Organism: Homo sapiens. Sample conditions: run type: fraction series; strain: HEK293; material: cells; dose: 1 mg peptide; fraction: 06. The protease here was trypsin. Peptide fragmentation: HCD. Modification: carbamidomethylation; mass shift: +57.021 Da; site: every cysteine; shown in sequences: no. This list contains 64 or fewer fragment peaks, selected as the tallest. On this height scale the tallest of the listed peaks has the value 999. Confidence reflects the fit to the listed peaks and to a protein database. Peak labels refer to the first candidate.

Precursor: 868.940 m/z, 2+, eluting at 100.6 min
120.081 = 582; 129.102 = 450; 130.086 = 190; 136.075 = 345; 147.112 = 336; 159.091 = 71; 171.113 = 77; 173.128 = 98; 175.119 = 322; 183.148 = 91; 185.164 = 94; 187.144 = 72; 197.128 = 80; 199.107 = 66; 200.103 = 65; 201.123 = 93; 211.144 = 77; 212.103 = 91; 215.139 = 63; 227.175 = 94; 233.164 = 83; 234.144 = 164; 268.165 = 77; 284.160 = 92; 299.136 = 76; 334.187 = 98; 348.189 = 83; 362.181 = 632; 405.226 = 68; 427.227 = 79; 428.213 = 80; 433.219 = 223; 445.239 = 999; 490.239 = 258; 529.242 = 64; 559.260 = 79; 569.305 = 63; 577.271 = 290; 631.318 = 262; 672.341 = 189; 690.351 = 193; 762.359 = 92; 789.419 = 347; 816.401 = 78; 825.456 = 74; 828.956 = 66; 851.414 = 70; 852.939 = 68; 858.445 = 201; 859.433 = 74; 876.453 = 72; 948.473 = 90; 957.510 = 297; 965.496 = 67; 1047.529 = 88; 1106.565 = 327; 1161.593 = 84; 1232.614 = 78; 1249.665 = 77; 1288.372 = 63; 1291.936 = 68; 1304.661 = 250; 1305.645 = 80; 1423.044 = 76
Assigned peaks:
y1	147.112
y2	234.144
y3	348.189
y4	445.239
y5	631.318
y6	762.359
y9	1047.529
y12	1304.661
b3	362.181
b4	433.219
b5	490.239
b6	577.271
b7	690.351
b8	789.419
b9	876.453
b11	1106.565
y1-H2O	129.102
y1-NH3	130.086
y4-H2O	427.227
y4-NH3	428.213
b6-H2O	559.260
b7-H2O	672.341
b9-H2O	858.445
b9-NH3	859.433
b10-H2O	957.510
a2	197.128
a3	334.187
a4	405.226
SL-CO internal	173.128
SL internal	201.123
PN internal	212.103
PNS internal	299.136
imm(W)	159.091
Putative peptide: [-17.0265]-QLHAGSLVSVMWPNSK (99%)
Mods: cyclisation to pyroglutamate on the N-terminus | Bond coverage: 13 of 15 | Protein match: Mitofusin-2 (MFN2, O95140) | Residues the ladder does not order: Q1-H3